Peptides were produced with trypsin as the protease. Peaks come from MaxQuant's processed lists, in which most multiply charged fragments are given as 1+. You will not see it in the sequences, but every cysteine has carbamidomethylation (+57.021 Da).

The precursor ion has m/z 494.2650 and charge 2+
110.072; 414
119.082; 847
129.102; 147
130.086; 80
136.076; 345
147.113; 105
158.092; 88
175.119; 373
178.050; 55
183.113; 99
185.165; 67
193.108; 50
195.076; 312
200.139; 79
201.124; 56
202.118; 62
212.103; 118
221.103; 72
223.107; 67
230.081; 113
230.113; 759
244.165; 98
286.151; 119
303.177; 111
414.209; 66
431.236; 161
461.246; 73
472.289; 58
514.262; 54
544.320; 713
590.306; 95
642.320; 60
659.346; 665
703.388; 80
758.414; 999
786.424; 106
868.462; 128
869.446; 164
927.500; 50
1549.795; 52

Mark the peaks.
175.119 y1+ | 303.177 y2+ | 431.236 y3+ | 544.320 y4+ | 659.346 y5+ | 758.414 y6+ | 230.113 b2+ | 158.092 y1-NH3+ | 286.151 y2-NH3+ | 414.209 y3-NH3+ | 642.320 y5-NH3+ | 868.462 y7-H2O+ | 869.446 y7-NH3+ | 212.103 b2-H2O+ | 202.118 a2+

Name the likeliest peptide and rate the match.
1. TQVDLQQR	high, 99%

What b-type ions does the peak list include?
b2.